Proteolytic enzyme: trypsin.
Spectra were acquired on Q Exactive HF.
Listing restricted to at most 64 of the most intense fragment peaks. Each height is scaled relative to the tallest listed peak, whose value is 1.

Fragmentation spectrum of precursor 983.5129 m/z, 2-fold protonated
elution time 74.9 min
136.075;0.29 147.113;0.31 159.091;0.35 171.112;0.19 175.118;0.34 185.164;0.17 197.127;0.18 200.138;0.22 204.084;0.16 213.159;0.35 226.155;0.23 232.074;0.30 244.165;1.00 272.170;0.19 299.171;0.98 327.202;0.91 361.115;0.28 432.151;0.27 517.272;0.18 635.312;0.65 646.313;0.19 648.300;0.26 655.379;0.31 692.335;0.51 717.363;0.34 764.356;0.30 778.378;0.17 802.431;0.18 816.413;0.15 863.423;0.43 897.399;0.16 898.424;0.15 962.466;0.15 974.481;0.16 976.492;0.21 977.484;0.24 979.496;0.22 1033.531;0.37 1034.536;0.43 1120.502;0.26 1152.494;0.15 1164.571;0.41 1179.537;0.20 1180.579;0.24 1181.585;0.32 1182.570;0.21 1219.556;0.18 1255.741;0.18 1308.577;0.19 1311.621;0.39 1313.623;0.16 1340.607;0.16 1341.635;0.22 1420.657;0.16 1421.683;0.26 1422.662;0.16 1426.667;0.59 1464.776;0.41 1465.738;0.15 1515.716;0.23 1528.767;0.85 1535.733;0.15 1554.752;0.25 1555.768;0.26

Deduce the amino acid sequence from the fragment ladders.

Precursor neutral mass is 1965.011 Da (m/z 983.5129, charge state 2+).

The y series goes from the C-terminus, and its starting value is water plus a proton (19.018):
y1 147.113: +128.095 = K
y2 244.165: +97.052 = P
y4 517.272: +273.107 = maybe C(+57.02) + L/I, or S + W; order not shown
y5 646.313: +129.041 = E
y6 717.363: +71.050 = A
y7 816.413: +99.050 = V
y8 979.496: +163.083 = Y
y10 1164.571: +185.075 = maybe A + N, or G + Q; order not shown
y11 1311.621: +147.050 = F
y12 1426.667: +115.046 = D
y13 1554.752: +128.085 = K
Difference between MH+ and the last y ion: 411.27 = a gap of unknown composition

b ladder as read from the N-terminus, with a proton (1.007) as the base:
b2 171.112: +170.105 = maybe A + V, or G + L/I; order not shown
b3 299.171: +128.059 = Q
b? 655.379: +356.208 = a gap of unknown composition
b? 802.431: +147.052 = F

Across the two ladders, b 299.171 to the complement of y 1554.752: 113.10 = L/I

These steps get as far as [170.105]QLKDF[185.075]YVAE[273.107]PK, leaving the gaps open. Read L as L or I.

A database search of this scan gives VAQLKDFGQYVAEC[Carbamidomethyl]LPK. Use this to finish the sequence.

170.105 Da is VA, whose residues add up to 170.106.
185.075 Da is GQ, whose residues add up to 185.080.
273.107 Da is C[Carbamidomethyl]L, whose residues add up to 273.115.
Total: 1965.003 Da calculated, 1965.011 Da from the precursor.

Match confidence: 99%
Fragment ions: 244.165 is y2, 299.171 is b3, 1426.667 is y12, 1164.571 is y10, 1311.621 is y11, 717.363 is y6, 655.379 is b6, 147.113 is y1, 136.075 is imm Y, 361.115 is internal AEC[Carbamidomethyl], 1555.768 is y13 isotope, 1554.752 is y13, 226.155 is y2-H2O, 979.496 is y8, 171.112 is b2, 646.313 is y5, 802.431 is b7, 517.272 is y4, 816.413 is y7, 962.466 is y8-NH3